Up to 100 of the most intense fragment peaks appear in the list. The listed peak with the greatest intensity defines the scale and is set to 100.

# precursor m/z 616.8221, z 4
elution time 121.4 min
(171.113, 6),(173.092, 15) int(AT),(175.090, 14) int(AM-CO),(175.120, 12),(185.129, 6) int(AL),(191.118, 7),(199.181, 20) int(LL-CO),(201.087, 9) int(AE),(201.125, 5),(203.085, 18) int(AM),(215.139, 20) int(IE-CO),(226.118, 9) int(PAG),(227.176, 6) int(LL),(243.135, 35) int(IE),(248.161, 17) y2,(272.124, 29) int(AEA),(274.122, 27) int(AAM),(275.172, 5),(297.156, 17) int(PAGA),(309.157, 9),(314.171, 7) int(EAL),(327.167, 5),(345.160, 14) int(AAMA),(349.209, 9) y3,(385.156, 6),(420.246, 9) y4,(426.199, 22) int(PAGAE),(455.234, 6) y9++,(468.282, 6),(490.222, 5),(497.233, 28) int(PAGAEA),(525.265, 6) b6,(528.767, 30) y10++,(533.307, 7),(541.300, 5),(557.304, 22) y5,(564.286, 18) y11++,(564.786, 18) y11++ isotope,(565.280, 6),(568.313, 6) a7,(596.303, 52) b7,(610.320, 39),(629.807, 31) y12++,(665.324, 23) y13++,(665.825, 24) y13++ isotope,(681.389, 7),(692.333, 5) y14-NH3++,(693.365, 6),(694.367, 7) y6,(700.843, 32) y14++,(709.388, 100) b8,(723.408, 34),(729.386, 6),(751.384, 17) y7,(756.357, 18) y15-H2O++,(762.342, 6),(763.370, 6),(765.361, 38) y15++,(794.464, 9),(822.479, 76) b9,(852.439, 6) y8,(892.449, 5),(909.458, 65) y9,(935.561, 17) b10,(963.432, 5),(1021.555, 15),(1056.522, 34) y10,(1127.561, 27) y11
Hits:
* VPAGAEALLIEAAMAFGTGHHATTK - almost certain, 99%
Formula: C109H174N30O33S
Calculated mass: 2463.2580 Da
Precursor error: +0.5 ppm
Intensity explained: 82%
Bonds covered: 18 of 24
Protein's organism: Paracoccus denitrificans
Order not fixed by the main ion series: V1-E6, T24-K25

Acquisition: Sampled organism(s): Paracoccus denitrificans PD1222. Sample conditions: strain: PD1222; material: cells; time: mid-exponential phase; extract: SDS lysate, tryptic peptides (SP3). Peptides were generated by digestion with trypsin. Recorded on Q Exactive.